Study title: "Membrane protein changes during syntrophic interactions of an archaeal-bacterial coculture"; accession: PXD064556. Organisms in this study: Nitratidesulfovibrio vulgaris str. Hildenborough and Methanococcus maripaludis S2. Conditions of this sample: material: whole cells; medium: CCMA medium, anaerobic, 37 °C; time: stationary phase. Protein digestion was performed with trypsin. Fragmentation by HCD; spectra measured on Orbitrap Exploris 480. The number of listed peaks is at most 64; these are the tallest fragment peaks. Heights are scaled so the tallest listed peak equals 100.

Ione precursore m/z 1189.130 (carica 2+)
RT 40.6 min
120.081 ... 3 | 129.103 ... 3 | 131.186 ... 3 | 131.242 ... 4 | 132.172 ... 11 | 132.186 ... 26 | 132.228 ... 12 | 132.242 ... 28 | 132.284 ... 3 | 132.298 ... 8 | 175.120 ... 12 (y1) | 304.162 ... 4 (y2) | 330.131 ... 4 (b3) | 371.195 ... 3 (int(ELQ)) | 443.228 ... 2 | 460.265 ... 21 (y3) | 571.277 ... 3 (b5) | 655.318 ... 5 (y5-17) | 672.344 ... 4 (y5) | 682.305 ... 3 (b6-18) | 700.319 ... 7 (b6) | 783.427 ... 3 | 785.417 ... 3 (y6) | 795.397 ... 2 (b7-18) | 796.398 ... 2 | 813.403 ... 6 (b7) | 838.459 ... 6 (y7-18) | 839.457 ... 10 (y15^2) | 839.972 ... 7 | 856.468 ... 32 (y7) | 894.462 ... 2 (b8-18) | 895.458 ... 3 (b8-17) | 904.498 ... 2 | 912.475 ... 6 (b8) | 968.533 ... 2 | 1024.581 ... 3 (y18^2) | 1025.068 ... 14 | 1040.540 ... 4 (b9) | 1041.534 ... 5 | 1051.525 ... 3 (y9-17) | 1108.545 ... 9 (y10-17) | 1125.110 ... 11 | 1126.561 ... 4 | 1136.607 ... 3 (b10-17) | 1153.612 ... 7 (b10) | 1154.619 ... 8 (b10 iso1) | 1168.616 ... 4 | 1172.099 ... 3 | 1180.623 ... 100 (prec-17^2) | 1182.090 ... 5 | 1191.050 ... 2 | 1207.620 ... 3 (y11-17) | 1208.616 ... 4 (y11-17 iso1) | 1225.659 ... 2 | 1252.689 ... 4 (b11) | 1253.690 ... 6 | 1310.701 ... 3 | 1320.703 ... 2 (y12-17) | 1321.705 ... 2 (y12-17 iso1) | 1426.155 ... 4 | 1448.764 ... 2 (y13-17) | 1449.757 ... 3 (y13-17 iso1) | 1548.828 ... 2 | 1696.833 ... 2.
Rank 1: EAELQEIVQLVGPDALPDRER
Probability correct: 0.99
Molecular formula: C102H169N29O36; Theoretical neutral mass: 2376.2285 Da; Matched intensity: 61%; Bond coverage: 14 of 20; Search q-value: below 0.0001; Protein: A-type ATP synthase subunit A (atpA, Q6LYE7); Observed mass: 2376.245 Da